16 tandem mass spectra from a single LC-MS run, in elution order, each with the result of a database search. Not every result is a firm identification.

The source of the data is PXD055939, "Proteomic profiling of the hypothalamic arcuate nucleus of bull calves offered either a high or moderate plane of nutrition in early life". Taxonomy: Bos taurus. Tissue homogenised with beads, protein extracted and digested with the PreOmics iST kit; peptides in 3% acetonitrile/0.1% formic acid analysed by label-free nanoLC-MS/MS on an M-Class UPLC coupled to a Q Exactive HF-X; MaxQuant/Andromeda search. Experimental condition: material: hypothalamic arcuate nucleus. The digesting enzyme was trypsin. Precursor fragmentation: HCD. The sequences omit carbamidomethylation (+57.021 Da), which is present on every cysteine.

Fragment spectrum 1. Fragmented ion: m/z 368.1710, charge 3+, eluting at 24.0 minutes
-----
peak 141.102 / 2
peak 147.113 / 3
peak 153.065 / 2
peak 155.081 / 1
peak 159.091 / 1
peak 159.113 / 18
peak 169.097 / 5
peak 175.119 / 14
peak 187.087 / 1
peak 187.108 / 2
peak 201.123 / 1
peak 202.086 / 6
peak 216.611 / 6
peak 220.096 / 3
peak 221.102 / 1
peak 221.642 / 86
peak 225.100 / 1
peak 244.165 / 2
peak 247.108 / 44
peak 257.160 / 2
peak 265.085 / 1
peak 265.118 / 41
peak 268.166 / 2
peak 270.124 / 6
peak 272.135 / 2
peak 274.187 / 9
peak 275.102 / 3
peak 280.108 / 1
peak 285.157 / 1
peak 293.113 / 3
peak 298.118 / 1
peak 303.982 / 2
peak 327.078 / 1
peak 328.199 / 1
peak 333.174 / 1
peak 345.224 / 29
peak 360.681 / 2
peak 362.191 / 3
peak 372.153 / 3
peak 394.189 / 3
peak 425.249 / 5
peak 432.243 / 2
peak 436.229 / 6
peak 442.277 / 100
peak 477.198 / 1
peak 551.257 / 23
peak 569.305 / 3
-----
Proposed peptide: EWAM[+15.9949]HVGEK - high
Elemental formula: C48H71N13O15S
Neutral mass: 1101.491 Da
Identified fragments: 147.113 = y1, 159.091 = immonium W, 285.157 = y5++, 298.118 = b2-H2O, 333.174 = y3, 362.191 = y7-CH4SO++, 394.189 = y7++, 432.243 = y4, 569.305 = y5

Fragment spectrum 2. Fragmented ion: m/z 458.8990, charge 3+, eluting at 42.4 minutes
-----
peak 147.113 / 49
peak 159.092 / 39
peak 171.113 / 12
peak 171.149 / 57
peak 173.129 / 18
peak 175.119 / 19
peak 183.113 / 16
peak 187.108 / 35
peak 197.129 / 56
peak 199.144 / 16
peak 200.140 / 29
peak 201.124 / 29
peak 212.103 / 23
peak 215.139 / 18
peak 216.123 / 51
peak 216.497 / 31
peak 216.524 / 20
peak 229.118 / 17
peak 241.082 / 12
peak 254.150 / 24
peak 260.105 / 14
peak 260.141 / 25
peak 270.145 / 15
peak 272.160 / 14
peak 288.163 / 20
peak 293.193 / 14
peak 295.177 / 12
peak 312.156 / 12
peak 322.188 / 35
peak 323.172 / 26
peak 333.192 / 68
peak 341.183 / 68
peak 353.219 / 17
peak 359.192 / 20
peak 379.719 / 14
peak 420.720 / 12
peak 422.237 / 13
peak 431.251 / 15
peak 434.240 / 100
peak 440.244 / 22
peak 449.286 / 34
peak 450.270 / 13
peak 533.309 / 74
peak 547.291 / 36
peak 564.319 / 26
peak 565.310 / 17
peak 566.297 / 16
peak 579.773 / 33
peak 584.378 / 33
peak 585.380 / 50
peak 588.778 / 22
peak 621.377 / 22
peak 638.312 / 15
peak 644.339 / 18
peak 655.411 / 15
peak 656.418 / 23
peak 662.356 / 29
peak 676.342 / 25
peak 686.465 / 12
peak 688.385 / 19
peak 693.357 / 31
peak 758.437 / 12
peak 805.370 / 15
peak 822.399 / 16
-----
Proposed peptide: VVEECHFTVVR - high
Elemental formula: C60H95N17O18S
Neutral mass: 1373.675 Da
Identified fragments: 171.149 = a2, 175.119 = y1, 199.144 = b2, 379.719 = y6++, 579.773 = y9-H2O++, 588.778 = y9++, 621.377 = y5, 638.312 = y10++, 758.437 = y6

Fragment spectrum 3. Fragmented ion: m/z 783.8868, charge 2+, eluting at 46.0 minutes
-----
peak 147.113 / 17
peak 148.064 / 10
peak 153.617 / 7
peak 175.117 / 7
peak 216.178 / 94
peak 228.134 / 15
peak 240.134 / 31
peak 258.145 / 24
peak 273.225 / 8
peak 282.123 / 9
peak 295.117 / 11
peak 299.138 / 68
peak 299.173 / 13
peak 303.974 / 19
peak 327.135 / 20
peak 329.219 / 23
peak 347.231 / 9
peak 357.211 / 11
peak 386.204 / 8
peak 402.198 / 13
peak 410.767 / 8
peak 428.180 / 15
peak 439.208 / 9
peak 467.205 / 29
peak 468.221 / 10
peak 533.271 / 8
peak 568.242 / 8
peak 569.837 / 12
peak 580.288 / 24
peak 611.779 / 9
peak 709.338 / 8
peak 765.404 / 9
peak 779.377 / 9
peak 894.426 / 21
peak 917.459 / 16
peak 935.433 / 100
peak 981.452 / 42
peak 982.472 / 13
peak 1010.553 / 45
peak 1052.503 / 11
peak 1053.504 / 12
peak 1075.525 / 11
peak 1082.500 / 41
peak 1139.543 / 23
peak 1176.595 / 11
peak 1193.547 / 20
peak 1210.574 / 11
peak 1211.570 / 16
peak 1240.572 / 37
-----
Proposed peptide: VSAVQFPESSDTTAK - high
Elemental formula: C67H107N17O26
Neutral mass: 1565.759 Da
Identified fragments: 147.113 = y1, 240.134 = b3-H2O, 258.145 = b3, 299.173 = int(AVQ), 329.219 = a4, 357.211 = b4, 386.204 = int(SAVQ), 468.221 = y9++, 709.338 = y7, 935.433 = y9, 1082.500 = y10

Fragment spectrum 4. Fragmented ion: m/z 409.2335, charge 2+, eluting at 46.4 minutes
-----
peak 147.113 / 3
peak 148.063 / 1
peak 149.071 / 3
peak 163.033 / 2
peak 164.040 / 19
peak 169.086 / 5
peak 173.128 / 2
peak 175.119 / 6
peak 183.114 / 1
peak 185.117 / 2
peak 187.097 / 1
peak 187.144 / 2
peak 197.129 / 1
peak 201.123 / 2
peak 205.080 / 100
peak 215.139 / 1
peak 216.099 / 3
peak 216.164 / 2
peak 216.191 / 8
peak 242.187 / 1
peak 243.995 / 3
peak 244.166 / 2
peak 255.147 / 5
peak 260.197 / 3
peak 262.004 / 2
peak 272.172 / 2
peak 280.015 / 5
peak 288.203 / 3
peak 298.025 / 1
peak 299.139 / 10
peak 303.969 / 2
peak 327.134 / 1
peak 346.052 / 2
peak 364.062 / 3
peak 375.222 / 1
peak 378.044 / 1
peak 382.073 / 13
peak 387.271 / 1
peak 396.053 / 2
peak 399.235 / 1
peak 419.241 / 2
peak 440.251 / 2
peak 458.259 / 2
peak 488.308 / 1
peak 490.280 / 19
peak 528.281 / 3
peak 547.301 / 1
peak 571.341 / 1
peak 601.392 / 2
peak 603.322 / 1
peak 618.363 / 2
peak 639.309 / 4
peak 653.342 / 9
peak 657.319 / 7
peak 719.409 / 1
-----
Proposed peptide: LTPSMLR - high
Elemental formula: C35H64N10O10S
Neutral mass: 816.452 Da
Identified fragments: 175.119 = y1, 187.144 = a2, 197.129 = b2-H2O, 215.139 = b2, 288.203 = y2, 419.241 = y3, 603.322 = y5

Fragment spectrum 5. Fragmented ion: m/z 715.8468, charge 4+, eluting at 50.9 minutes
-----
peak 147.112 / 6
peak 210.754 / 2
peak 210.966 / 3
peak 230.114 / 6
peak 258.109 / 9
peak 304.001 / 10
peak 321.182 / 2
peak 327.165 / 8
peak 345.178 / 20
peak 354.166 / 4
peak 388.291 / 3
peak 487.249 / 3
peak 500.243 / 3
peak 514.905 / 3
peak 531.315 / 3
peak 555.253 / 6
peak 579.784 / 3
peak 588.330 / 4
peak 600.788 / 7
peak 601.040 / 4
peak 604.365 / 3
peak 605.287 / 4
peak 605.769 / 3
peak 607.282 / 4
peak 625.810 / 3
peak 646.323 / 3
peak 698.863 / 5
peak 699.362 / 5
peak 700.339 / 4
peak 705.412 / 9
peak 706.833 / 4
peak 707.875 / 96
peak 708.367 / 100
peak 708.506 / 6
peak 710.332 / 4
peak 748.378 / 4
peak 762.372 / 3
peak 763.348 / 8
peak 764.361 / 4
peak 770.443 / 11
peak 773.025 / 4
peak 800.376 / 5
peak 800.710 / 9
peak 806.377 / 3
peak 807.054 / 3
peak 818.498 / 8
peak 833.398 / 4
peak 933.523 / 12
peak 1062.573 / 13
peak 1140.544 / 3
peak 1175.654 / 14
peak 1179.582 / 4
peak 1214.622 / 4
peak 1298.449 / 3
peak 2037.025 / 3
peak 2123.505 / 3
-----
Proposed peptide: REGPDAHPILAGDGHPELGSDGHTVPGTA - high
Elemental formula: C121H186N38O43
Neutral mass: 2859.358 Da
Identified fragments: 230.114 = y3-H2O, 327.165 = y4-H2O, 345.178 = y4, 487.249 = b9++, 555.253 = b5, 762.372 = b15++, 763.348 = b7, 806.377 = b24+++, 1214.622 = b12

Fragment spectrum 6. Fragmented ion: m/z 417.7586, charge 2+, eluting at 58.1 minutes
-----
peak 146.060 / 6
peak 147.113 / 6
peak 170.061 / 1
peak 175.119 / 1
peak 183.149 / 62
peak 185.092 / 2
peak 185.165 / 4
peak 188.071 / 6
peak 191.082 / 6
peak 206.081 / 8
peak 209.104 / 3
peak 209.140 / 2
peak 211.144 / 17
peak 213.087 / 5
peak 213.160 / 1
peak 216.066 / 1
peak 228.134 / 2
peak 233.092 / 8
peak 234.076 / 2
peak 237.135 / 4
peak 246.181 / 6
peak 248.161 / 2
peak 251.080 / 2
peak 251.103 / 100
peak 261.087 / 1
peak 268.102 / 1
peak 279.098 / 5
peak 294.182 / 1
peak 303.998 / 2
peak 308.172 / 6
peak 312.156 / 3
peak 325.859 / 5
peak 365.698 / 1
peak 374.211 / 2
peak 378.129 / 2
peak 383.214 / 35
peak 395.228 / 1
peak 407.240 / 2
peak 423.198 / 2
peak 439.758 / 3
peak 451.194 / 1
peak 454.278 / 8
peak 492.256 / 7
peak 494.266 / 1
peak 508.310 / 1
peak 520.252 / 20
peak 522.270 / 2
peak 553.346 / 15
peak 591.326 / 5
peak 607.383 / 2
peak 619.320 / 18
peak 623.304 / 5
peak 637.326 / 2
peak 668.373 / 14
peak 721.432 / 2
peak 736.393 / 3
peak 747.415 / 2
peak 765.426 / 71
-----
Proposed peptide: LNVIFTK - high
Elemental formula: C40H67N9O10
Neutral mass: 833.503 Da
Identified fragments: 147.113 = y1, 228.134 = b2, 248.161 = y2, 395.228 = y3, 508.310 = y4, 607.383 = y5, 721.432 = y6
Further peaks fit a co-eluting peptide: DYPLPDVAHVK, 3+, precursor 418.56. Ions: 246.181 = y2, 279.098 = b2, 454.278 = y4, 553.346 = y5, 668.373 = y6, 765.426 = y7

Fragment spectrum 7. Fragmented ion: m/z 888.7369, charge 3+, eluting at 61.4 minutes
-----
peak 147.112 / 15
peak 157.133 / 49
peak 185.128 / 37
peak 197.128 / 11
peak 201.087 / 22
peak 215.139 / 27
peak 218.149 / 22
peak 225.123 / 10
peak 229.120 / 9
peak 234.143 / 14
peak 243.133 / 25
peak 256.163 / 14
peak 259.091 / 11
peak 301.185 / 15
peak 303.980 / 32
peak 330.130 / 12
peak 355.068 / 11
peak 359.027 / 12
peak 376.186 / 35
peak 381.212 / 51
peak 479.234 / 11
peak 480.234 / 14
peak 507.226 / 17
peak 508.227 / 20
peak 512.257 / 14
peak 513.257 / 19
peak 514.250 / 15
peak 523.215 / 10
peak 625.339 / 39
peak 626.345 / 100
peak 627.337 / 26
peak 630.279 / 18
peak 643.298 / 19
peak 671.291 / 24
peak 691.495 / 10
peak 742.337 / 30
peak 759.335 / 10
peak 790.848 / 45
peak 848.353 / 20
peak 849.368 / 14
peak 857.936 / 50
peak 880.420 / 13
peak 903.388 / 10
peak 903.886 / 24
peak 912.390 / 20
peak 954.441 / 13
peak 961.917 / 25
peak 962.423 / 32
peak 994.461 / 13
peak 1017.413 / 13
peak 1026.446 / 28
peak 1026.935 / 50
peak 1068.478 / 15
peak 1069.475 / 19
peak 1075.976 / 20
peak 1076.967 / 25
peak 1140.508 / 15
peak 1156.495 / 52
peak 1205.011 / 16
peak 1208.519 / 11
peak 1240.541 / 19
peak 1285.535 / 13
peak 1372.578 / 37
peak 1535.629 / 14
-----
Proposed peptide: ALAEEVEVQDGPNEDGEM[+15.9949]FMRPGK - low; ALAEEVEVQDGPNEDGEMFM[+15.9949]RPGK - low
Same sequence; the site is what is uncertain.
Neutral mass: 2663.189 Da
Identified fragments (top candidate): 147.112 = y1, 157.133 = a2, 185.128 = b2, 256.163 = b3, 301.185 = y3, 330.130 = int(AEE), 514.250 = b5, 790.848 = y14++, 848.353 = y15++, 903.388 = y16-H2O++, 903.886 = y16-NH3++, 912.390 = y16++, 961.917 = y17++, 962.423 = y17++ isotope, 994.461 = y8-NH3, 1026.446 = y18++, 1068.478 = y9, 1069.475 = y9 isotope, 1075.976 = y19++, 1140.508 = y20++, 1205.011 = y21++, 1240.541 = y22++

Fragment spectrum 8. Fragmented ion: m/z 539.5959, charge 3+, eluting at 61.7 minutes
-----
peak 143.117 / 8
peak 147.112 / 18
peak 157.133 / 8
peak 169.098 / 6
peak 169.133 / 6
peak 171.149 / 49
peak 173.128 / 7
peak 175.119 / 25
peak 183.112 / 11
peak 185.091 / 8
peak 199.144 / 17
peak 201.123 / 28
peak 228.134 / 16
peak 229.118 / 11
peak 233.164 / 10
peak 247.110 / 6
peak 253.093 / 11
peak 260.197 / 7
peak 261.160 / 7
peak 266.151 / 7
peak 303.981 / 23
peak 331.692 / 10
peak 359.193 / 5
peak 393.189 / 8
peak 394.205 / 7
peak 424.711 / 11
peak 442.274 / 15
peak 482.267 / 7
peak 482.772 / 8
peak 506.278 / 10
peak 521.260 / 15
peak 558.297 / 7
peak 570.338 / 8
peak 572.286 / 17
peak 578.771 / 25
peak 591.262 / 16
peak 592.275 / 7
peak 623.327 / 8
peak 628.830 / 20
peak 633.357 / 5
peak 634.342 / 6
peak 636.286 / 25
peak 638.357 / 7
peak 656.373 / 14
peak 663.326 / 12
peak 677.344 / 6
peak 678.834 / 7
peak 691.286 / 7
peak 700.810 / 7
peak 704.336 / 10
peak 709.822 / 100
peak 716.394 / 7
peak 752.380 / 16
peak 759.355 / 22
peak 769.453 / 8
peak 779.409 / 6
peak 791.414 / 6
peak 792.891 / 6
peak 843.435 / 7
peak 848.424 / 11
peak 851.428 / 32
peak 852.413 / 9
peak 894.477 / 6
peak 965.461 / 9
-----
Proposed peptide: VVFDDTYDRSMLR - very high
Elemental formula: C70H109N19O23S
Neutral mass: 1615.766 Da
Identified fragments: 171.149 = a2, 175.119 = y1, 199.144 = b2, 331.692 = y5++, 506.278 = y4, 521.260 = y8++, 578.771 = y9++, 591.262 = b10-NH3++, 636.286 = y10++, 700.810 = y11-H2O++, 709.822 = y11++, 759.355 = y12++

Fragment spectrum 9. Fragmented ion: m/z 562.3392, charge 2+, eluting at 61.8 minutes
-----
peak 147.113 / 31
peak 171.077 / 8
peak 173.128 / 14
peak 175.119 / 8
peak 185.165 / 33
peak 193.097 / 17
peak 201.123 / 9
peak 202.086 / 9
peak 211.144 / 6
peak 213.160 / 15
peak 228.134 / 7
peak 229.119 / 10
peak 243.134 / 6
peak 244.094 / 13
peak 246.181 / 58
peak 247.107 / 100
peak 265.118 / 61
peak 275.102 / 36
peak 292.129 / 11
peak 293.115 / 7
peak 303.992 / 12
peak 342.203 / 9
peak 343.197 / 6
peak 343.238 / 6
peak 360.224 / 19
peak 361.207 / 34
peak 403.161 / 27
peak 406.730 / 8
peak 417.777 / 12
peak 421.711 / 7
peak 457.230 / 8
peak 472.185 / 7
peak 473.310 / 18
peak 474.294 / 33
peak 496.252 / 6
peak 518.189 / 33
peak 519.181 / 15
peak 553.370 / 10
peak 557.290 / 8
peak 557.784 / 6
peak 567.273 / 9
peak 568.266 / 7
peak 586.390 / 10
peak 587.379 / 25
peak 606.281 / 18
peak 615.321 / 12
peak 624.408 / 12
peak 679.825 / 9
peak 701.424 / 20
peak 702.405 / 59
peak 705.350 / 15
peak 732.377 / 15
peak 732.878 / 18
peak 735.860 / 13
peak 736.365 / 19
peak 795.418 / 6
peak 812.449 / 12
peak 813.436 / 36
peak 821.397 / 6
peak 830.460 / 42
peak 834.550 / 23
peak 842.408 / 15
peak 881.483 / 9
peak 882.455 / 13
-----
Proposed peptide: TSTPLAPLPVK - high
Elemental formula: C52H90N12O15
Neutral mass: 1122.664 Da
Identified fragments: 147.113 = y1, 171.077 = b2-H2O, 246.181 = y2, 343.238 = y3, 417.777 = y8++, 553.370 = y5, 624.408 = y6, 834.550 = y8

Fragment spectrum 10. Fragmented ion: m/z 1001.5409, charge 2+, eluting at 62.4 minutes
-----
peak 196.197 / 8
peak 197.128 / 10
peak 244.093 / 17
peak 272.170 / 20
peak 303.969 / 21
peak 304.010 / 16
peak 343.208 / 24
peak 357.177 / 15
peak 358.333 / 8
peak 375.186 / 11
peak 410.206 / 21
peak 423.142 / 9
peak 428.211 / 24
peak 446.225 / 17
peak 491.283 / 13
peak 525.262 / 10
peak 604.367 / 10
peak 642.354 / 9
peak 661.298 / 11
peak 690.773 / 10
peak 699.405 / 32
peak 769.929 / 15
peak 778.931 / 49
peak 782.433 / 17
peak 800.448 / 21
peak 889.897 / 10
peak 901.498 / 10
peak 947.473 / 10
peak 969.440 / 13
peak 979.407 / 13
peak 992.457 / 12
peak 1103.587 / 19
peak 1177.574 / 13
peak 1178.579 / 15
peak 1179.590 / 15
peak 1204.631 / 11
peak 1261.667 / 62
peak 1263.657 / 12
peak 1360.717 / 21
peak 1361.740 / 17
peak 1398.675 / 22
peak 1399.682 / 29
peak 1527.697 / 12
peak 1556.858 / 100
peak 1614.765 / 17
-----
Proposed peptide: SSSLAPVVGTTTTTPSPSAIK - high
Elemental formula: C86H148N22O32
Neutral mass: 2001.067 Da
Identified fragments: 197.128 = int(PV), 244.093 = b3-H2O, 357.177 = b4-H2O, 375.186 = b4, 428.211 = b5-H2O, 446.225 = b5, 525.262 = b6-H2O, 642.354 = b7, 699.405 = y7, 769.929 = y16-H2O++, 778.931 = y16++, 782.433 = y8-H2O, 800.448 = y8, 901.498 = y9, 1103.587 = y11, 1204.631 = y12, 1261.667 = y13, 1360.717 = y14, 1556.858 = y16

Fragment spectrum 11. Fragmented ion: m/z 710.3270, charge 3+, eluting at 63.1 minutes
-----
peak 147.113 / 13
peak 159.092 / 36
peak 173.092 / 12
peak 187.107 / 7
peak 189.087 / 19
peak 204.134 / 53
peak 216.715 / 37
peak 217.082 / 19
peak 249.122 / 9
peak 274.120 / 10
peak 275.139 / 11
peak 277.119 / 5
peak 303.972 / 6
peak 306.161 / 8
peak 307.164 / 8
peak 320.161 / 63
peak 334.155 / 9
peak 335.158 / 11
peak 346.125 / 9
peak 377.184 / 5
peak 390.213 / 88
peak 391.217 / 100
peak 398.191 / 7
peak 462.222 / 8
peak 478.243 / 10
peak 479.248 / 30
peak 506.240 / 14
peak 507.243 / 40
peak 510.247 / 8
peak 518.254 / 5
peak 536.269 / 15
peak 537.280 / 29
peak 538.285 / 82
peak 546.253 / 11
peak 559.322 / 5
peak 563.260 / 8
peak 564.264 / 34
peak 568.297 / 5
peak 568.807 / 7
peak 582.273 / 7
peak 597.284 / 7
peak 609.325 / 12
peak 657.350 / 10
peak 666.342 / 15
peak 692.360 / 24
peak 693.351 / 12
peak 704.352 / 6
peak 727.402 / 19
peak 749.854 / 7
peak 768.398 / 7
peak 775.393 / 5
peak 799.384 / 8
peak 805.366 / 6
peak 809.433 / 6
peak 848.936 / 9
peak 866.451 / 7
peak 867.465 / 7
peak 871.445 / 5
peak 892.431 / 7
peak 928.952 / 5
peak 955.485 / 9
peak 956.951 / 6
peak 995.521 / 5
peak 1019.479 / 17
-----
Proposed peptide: SEEWVDNHLPM[+15.9949]TDAELAR - high
Elemental formula: C90H137N25O33S
Neutral mass: 2127.959 Da
Identified fragments: 159.092 = immonium W, 189.087 = a2, 217.082 = b2, 346.125 = b3, 478.243 = y9-CH4SO++, 510.247 = y9++, 559.322 = y5, 749.854 = y13++, 775.393 = y7, 799.384 = y14++, 892.431 = y15++, 955.485 = y9-CH4SO, 956.951 = y16++, 1019.479 = y9

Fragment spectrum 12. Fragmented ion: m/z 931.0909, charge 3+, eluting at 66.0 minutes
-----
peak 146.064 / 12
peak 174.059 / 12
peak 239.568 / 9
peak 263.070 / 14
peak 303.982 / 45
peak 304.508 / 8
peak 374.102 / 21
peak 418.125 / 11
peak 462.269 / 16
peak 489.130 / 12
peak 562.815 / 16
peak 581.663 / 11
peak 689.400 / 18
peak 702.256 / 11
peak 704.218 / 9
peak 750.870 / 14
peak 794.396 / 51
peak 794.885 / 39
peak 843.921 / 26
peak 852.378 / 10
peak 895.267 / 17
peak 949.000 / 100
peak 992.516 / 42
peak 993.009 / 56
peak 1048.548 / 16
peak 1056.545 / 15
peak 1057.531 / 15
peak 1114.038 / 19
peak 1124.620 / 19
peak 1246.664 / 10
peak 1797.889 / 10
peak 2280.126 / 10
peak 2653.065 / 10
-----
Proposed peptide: [+42.0106]-MEDM[+15.9949]DQSPLVSSSSDSPPRPQPAFK - high
Elemental formula: C117H183N31O44S2
Neutral mass: 2790.251 Da
Identified fragments: 146.064 = a1, 174.059 = b1, 263.070 = int(DM[+15.9949]), 418.125 = b3, 462.269 = y4, 562.815 = y10++, 750.870 = y14++, 794.396 = y15++, 843.921 = y16++, 895.267 = b7, 949.000 = y18++, 992.516 = y19++, 993.009 = y19++ isotope, 1056.545 = y20++, 1114.038 = y21++, 1124.620 = y10

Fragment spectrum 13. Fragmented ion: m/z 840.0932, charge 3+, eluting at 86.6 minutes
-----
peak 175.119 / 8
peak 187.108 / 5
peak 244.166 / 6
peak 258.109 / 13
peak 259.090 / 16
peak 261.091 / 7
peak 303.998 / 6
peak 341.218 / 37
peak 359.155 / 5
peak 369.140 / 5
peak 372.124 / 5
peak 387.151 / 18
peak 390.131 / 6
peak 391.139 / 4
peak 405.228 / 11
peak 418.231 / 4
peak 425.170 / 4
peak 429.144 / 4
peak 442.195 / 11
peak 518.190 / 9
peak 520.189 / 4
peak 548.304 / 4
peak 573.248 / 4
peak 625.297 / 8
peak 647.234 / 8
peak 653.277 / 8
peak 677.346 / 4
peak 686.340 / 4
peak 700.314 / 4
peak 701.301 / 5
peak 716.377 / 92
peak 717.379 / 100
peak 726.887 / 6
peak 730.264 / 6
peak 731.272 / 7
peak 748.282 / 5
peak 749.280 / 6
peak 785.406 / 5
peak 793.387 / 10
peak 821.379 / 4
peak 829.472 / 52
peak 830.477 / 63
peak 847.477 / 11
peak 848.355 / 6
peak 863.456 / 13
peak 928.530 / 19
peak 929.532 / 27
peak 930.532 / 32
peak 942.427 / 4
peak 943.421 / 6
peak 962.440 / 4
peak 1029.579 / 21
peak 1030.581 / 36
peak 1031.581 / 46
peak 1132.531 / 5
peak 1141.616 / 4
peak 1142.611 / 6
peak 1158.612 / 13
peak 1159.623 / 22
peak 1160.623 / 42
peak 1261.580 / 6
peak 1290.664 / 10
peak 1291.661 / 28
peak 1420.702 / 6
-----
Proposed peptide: QQEPAAPAPPEDVDLLGLEGSAVSK - low
Neutral mass: 2517.258 Da
Identified fragments: 369.140 = b3-NH3, 548.304 = y6, 625.297 = b6, 677.346 = y7, 793.387 = b8, 863.456 = y17++

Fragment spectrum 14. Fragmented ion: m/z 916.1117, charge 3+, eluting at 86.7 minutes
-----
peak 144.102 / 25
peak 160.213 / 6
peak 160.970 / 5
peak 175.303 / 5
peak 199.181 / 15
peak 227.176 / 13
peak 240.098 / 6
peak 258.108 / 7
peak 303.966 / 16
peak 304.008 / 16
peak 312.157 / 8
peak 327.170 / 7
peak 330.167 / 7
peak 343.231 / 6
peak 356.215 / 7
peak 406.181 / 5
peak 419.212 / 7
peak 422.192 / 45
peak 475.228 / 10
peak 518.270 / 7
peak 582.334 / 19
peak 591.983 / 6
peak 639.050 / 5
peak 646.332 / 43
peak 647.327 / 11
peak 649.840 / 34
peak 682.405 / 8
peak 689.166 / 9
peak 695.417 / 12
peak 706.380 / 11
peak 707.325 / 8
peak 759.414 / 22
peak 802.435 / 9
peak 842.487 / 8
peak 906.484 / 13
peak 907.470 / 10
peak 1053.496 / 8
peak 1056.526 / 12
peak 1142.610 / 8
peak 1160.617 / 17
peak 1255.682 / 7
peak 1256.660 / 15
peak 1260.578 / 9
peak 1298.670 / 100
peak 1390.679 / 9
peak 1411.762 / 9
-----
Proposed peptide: LLESLQENHFQEDEQFLGAVM[+15.9949]PR - high
Elemental formula: C120H184N32O40S
Neutral mass: 2745.313 Da
Identified fragments: 199.181 = a2, 227.176 = b2, 312.157 = int(LES-H2O), 330.167 = int(LES), 356.215 = b3, 419.212 = y3, 518.270 = y4, 582.334 = y6-CH4SO, 646.332 = y6, 695.417 = y7-CH4SO, 759.414 = y7, 842.487 = y8-CH4SO, 906.484 = y8, 1260.578 = y21++

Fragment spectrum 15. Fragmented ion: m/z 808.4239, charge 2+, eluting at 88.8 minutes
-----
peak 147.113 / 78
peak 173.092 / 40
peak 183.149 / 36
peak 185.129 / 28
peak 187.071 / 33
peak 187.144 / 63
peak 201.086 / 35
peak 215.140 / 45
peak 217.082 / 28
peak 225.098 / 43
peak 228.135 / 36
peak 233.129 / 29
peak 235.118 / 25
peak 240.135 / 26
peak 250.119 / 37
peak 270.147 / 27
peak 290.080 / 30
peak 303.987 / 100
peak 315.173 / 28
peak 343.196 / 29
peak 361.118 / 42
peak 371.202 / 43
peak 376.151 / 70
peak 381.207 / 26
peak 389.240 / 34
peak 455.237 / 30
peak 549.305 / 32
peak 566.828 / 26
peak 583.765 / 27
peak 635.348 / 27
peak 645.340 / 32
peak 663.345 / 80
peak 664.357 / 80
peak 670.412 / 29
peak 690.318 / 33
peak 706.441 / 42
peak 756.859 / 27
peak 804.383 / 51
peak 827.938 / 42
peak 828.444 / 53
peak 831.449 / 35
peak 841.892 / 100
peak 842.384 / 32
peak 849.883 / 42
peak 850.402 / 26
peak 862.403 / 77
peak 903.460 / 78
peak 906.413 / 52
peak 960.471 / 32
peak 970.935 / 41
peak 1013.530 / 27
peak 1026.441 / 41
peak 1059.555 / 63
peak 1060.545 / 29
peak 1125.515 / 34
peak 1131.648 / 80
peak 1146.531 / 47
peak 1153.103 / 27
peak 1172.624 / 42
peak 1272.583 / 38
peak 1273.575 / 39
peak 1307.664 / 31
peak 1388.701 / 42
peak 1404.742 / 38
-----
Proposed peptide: LNSELDLDDVILEK - high
Elemental formula: C70H118N16O27
Neutral mass: 1614.833 Da
Identified fragments: 147.113 = y1, 228.135 = b2, 389.240 = y3, 831.449 = y7, 1059.555 = y9, 1388.701 = y12

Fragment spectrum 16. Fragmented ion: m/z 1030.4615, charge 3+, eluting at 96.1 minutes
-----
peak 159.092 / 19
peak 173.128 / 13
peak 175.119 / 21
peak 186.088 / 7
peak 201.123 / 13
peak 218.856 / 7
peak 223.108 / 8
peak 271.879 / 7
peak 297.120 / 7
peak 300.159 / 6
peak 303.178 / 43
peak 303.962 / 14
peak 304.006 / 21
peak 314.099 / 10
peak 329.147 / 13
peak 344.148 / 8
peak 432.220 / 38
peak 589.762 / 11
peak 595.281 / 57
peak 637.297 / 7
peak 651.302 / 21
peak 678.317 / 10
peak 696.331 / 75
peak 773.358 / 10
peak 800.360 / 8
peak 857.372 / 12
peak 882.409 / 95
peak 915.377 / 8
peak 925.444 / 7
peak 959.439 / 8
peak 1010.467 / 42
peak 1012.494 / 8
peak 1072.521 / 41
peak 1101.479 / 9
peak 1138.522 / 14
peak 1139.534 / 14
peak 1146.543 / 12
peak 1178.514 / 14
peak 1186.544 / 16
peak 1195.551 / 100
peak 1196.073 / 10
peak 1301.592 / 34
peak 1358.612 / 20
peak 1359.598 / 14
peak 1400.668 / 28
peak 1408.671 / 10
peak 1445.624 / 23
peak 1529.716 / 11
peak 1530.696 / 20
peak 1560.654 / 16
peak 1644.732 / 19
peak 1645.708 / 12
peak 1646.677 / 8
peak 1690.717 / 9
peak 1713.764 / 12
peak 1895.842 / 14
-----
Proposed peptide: VTWDDRWINDVEDSYGQQWTYEQR - very high
Elemental formula: C137H189N37O46
Neutral mass: 3088.363 Da
Identified fragments: 159.092 = immonium W, 173.128 = a2, 175.119 = y1, 186.088 = int(GQ), 201.123 = b2, 303.178 = y2, 329.147 = int(NDV), 344.148 = int(DVE), 432.220 = y3, 589.762 = y9-NH3++, 595.281 = y4, 651.302 = b10++, 678.317 = y5-H2O, 696.331 = y5, 773.358 = b6, 857.372 = b14-H2O++, 882.409 = y6, 959.439 = b7, 1010.467 = y7, 1072.521 = b8, 1138.522 = y8, 1139.534 = y8 isotope, 1178.514 = y9-NH3, 1195.551 = y9, 1301.592 = b10, 1358.612 = y10, 1400.668 = b11, 1529.716 = b12, 1560.654 = y12, 1644.732 = b13, 1713.764 = b14-H2O